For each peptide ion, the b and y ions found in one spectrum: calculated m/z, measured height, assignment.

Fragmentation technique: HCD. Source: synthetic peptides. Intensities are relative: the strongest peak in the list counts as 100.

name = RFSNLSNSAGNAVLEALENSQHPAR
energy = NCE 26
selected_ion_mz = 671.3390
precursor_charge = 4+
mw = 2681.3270
# MZ I(rel) label
1 175.119 6 y1
2 309.672 3 b5^2
3 343.209 32 y3
4 353.188 12 b6^2
5 405.204 3 y7^2
6 410.209 3 b7^2
7 453.725 27 b8^2
8 455.569 3 y12^3
9 469.726 3 y8^2
10 480.268 12 y4
11 489.244 4 b9^2
12 505.252 49 b4
13 517.754 4 b10^2
14 526.268 10 y9^2
15 561.786 24 y10^2
16 574.776 3 b11^2
17 608.326 5 y5
18 610.294 47 b12^2
19 618.336 54 b5
20 621.982 1 y18^3
21 626.307 42 y11^2
22 659.829 4 b13^2
23 659.996 1 y19^3
24 682.849 100 y12^2
25 695.358 5 y6
26 705.368 31 b6
27 716.371 3 b14^2
28 732.384 54 y13^2
29 767.902 22 y14^2
30 809.401 12 y7
31 816.410 3 b16^2
32 819.411 24 b7
33 824.924 15 y15^2
34 853.434 85 y16^2
35 872.952 9 b17^2
36 888.953 35 y17^2
37 906.443 9 b8
38 932.469 24 y18^2
39 937.474 1 b18^2
40 938.444 17 y8
41 977.480 8 b9
42 989.490 23 y19^2
43 1033.006 8 y20^2
44 1034.501 6 b10
45 1051.528 8 y9
46 1122.565 8 y10
47 1148.544 1 b11
48 1219.581 5 b12
49 1251.608 6 y11
50 1318.650 3 b13
51 1364.692 8 y12
//

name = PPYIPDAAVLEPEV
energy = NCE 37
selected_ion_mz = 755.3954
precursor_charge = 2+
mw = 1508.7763
# MZ I(rel) label
1 118.086 2 y1
2 247.129 13 y2
3 344.182 100 y3
4 358.176 45 b3
5 471.260 67 b4
6 568.313 4 b5
7 683.340 12 b6
8 754.377 12 b7
9 825.414 39 b8
10 924.483 38 b9
11 1037.567 7 b10
12 1166.609 9 b11
//

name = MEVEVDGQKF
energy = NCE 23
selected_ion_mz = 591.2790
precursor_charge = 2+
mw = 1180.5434
# MZ I(rel) label
1 166.086 41 y1
2 261.090 90 b2
3 294.181 10 y2
4 360.159 24 b3
5 461.237 10 y8^2
6 479.261 14 y4
7 489.201 17 b4
8 525.759 3 y9^2
9 588.270 10 b5
10 594.288 31 y5
11 693.357 28 y6
12 703.297 3 b6
13 822.399 55 y7
14 921.468 100 y8
15 1050.510 28 y9
//

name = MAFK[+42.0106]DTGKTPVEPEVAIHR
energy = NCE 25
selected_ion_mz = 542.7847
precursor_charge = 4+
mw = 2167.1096
# MZ I(rel) label
1 175.119 5 y1
2 203.085 18 b2
3 213.135 2 y3^2
4 248.653 2 y4^2
5 298.187 7 y5^2
6 312.178 5 y2
7 350.153 1 b3
8 382.880 27 y10^3
9 411.235 47 y7^2
10 416.563 9 y11^3
11 425.262 10 y3
12 461.229 20 b8^2
13 475.756 8 y8^2
14 496.299 19 y4
15 511.752 25 b9^2
16 525.291 8 y9^2
17 573.817 100 y10^2
18 595.367 11 y5
19 606.995 2 y16^3
20 609.813 6 b11^2
21 624.341 33 y11^2
22 656.018 24 y17^3
23 679.697 29 y18^3
24 724.410 3 y6
25 821.463 45 y7
26 921.450 13 b8
27 950.505 16 y8
28 1022.498 17 b9
//

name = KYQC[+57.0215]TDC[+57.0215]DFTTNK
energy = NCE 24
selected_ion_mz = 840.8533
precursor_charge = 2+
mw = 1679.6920
# MZ I(rel) label
1 261.156 50 y2
2 610.320 100 y5
3 776.806 50 y12^2
4 796.329 50 b6
5 885.377 50 y7
6 1071.387 50 b8
7 1261.482 50 y10
8 1552.604 50 y12
//

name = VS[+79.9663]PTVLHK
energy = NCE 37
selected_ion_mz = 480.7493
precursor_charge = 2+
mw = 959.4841
# MZ I(rel) label
1 147.113 43 y1
2 267.074 18 b2
3 284.172 100 y2
4 347.716 9 y6^2
5 397.256 41 y3
6 496.324 28 y4
7 597.372 62 y5
8 694.425 28 y6
//

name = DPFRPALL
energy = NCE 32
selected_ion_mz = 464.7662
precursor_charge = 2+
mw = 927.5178
# MZ I(rel) label
1 132.102 71 y1
2 213.087 12 b2
3 245.186 19 y2
4 258.632 7 b4^2
5 307.158 8 b5^2
6 342.677 15 b6^2
7 360.155 3 b3
8 399.219 4 b7^2
9 407.253 16 y7^2
10 413.276 10 y4
11 516.257 28 b4
12 569.377 7 y5
13 613.309 2 b5
14 684.346 100 b6
15 716.445 87 y6
16 797.430 39 b7
17 813.498 7 y7
//

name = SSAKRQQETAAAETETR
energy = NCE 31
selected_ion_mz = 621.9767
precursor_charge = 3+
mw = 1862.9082
# MZ I(rel) label
1 175.071 19 b2
2 175.119 10 y1
3 276.167 52 y2
4 393.714 10 b7^2
5 405.209 10 y3
6 458.236 24 b8^2
7 506.257 43 y4
8 508.760 29 b9^2
9 544.278 38 b10^2
10 579.797 38 b11^2
11 615.315 24 b12^2
12 635.299 62 y5
13 679.837 14 b13^2
14 706.337 100 y6
15 730.360 10 b14^2
16 745.863 24 y13^2
17 777.374 95 y7
18 786.422 5 b7
19 794.882 10 b15^2
20 809.911 19 y14^2
21 845.429 24 y15^2
22 848.411 62 y8
23 915.464 10 b8
24 949.458 33 y9
25 1078.501 10 y10
//

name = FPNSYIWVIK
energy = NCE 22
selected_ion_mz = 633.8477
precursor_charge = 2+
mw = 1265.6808
# MZ I(rel) label
1 147.113 11 y1
2 245.128 15 b2
3 260.197 10 y2
4 359.171 5 b3
5 359.265 4 y3
6 446.203 5 b4
7 511.787 5 y8^2
8 545.345 7 y4
9 560.313 100 y9^2
10 609.267 3 b5
11 658.429 8 y5
12 722.351 4 b6
13 821.492 9 y6
14 908.524 9 y7
15 1007.499 7 b8
16 1022.567 26 y8
17 1119.620 5 y9
18 1120.583 8 b9
//

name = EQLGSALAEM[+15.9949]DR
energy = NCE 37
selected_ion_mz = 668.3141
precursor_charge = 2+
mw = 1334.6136
# MZ I(rel) label
1 175.119 63 y1
2 258.108 100 b2
3 290.146 13 y2
4 371.193 6 b3
5 375.676 1 y6^2
6 411.195 3 y7^2
7 437.181 16 y3
8 566.224 21 y4
9 637.261 61 y5
10 750.345 41 y6
11 821.382 26 y7
12 908.414 21 y8
13 965.436 57 y9
14 1078.520 30 y10
//

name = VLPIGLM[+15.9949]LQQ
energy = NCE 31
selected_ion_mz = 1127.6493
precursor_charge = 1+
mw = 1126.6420
# MZ I(rel) label
1 213.160 6 b2
2 275.135 21 y2
3 310.213 12 b3
4 388.219 11 y3
5 480.318 18 b5
6 535.254 17 y4
7 593.402 14 b6
8 740.438 29 b7
9 853.522 12 b8
10 915.497 100 y8
11 981.580 4 b9
12 1028.581 7 y9
//

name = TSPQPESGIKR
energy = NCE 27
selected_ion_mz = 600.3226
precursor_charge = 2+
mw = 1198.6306
# MZ I(rel) label
1 175.119 1 y1
2 189.087 3 b2
3 393.727 2 y7^2
4 414.198 4 b4
5 506.283 100 y9^2
6 549.799 5 y10^2
7 560.352 2 y5
8 786.447 42 y7
9 914.505 2 y8
10 1011.558 7 y9
//